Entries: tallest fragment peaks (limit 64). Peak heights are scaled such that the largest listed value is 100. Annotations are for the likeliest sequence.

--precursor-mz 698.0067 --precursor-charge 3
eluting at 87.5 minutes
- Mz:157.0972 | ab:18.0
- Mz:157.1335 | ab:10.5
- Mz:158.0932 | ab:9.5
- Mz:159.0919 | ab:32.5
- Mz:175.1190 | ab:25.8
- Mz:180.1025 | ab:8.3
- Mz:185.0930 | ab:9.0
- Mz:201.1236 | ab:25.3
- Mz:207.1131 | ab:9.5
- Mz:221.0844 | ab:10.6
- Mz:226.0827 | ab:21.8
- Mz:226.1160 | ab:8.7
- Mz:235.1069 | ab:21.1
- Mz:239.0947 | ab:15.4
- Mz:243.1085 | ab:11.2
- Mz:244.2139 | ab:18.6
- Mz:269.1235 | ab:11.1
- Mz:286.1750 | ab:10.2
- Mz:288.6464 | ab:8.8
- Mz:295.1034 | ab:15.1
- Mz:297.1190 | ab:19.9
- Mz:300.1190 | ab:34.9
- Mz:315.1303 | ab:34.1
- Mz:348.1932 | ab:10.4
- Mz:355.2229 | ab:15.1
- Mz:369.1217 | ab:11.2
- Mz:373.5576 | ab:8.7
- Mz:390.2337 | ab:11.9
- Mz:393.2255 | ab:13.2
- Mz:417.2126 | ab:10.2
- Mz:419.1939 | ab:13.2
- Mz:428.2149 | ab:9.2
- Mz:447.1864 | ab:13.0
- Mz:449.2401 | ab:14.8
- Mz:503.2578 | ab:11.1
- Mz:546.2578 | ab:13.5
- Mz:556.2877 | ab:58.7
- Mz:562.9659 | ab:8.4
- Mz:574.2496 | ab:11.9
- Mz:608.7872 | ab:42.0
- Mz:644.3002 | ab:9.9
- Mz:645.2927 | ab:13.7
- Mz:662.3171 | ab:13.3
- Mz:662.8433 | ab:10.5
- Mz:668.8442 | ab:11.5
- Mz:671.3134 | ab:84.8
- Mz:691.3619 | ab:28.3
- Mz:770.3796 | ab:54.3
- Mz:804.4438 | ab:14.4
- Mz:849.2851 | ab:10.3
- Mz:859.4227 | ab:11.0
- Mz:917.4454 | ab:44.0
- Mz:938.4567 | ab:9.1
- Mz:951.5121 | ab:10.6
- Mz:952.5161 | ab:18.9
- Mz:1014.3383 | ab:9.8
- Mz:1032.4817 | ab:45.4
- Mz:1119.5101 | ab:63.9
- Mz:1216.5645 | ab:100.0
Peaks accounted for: y1 175.1190, y3 393.2255, y4 556.2877, y5 671.3134, y6 770.3796, y7 917.4454, y8 1032.4817, y9 1119.5101, y10 1216.5645, y10^2+ 608.7872, b3 315.1303, b4 428.2149, b6 662.3171, y1-NH3 158.0932, b2-H2O 226.0827, b3-H2O 297.1190, b5-NH3 574.2496, b6-H2O 644.3002, b6-NH3 645.2927, b8-NH3 859.4227, internal-PS-CO 157.0972, internal-PS 185.0930, internal-YA-CO 207.1131, internal-YA 235.1069, internal-ALT 286.1750, internal-PSD 300.1190, internal-AIY 348.1932, internal-PSDF 447.1864, internal-YALT 449.2401, internal-PSDFV 546.2578
Suggested sequence: ENAIYALTPSDFVDYAFR, high, 99%
Molecular formula: C97H138N22O30 | Theoretical neutral mass: 2090.9949 Da | Intensity explained: 68% | Cleavages seen: 12 of 17 | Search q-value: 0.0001 | Measured neutral mass: 2090.998 Da | Residues the ladder does not order: E1-A3, Y5-A6, L7-T8, A16-F17

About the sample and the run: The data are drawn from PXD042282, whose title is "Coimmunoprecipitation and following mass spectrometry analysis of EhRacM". Sampled organism(s): Entamoeba histolytica HM-1:IMSS. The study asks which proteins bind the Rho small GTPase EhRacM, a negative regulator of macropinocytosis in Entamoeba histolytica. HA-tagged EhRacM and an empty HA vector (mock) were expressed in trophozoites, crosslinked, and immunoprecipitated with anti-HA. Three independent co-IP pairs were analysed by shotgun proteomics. The sample: strain: HM-1:IMSS; material: trophozoites; genotype: HA-EhRacM overexpression; treatment: DSP crosslinking; medium: BIS medium; extract: anti-HA co-immunoprecipitation eluate. The sample was digested using trypsin. Measurements were performed with Orbitrap Fusion Lumos as the instrument.